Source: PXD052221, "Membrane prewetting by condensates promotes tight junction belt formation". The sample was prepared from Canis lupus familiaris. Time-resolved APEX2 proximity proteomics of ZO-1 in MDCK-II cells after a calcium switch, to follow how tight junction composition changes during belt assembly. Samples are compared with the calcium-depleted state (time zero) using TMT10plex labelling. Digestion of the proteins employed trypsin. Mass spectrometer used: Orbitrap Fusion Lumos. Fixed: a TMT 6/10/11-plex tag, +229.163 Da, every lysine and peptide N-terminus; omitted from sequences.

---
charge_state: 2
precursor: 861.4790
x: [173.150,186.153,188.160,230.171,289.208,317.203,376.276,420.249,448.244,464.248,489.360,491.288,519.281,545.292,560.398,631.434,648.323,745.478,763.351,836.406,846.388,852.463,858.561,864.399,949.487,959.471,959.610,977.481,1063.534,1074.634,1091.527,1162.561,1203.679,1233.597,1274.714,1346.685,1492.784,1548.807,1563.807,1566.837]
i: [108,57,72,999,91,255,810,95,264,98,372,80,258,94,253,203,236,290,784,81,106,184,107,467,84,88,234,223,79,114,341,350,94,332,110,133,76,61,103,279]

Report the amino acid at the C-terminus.
Lysine, symbol K.

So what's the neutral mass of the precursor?
Taking the proton mass 1.00728 off the m/z and then multiplying by 2 gives 1720.943 Da.

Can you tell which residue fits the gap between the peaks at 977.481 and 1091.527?
A residue mass of 114.043, that of asparagine (N), matches the observed gap of 114.046.

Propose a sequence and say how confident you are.
SMAEDTINAAIK
ID confidence: 99%

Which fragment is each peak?
y1+ +K 376.276, y2+ +I 489.360, y3+ +A 560.398, y4+ +A 631.434, y5+ +N 745.478, y6+ +I 858.561, y7+ +T 959.610, y8+ +D 1074.634, y9+ +E 1203.679, y10+ +A 1274.714, b1+ +S 317.203, b2+ +M 448.244, b3+ +A 519.281, b4+ +E 648.323, b5+ +D 763.351, b6+ +T 864.399, b7+ +I 977.481, b8+ +N 1091.527, b9+ +A 1162.561, b10+ +A 1233.597, b11+ +I 1346.685, b6-H2O+ 846.388, b7-H2O+ 959.471, a1+ 289.208, a2+ 420.249, a3+ 491.288, a6+ 836.406, a7+ 949.487, a8+ 1063.534, whole tag 230.171

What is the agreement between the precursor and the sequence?
Computed m/z 861.4790, giving 0.0 ppm error.